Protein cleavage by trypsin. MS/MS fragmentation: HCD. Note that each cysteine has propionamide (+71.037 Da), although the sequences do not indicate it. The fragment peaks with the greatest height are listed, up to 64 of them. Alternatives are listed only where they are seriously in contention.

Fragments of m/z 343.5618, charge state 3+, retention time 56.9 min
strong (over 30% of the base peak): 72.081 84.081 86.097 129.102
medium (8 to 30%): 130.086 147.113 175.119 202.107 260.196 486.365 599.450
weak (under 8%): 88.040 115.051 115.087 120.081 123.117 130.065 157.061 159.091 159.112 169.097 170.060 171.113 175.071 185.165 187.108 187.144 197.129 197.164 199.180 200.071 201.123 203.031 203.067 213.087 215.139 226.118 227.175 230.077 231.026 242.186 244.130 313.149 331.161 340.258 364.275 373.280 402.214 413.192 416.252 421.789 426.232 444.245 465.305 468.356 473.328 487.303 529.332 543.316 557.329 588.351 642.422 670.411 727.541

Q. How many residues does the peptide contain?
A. Residue count: 9.

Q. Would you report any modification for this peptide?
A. No modification to report.

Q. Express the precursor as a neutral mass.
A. Using (m/z − 1.00728) × 3, the mass is 1027.664 Da.

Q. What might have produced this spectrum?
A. VSDKILLIK
Confidence: confident, 99%

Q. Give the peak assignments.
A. 72.081 imm. V, 84.081 imm. K-NH3, 86.097 imm. L/I, 88.040 imm. D, 129.102 y1-H2O, 130.086 y1-NH3, 147.113 y1, 159.112 a2, 169.097 b2-H2O, 175.071 internal-SD-CO, 187.108 b2, 187.144 y3²⁺, 199.180 internal-IL-CO, 203.067 internal-SD, 227.175 internal-IL, 242.186 y2-H2O, 244.130 internal-DK, 260.196 y2, 313.149 internal-SDK-H2O, 331.161 internal-SDK, 340.258 internal-ILL, 364.275 y6²⁺, 373.280 y3, 421.789 y7²⁺, 444.245 internal-SDKI, 465.305 y8²⁺, 468.356 y4-H2O, 486.365 y4, 543.316 b5, 599.450 y5, 727.541 y6

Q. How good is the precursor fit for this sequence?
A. The error is -0.5 ppm, given a calculated m/z of 343.5620.

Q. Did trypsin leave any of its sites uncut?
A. Count: 1. Location: after K4.

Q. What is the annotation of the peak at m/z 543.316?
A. The peak at m/z 543.316 comes from b5, that is, the first 5 residues (VSDKI), charge 1+.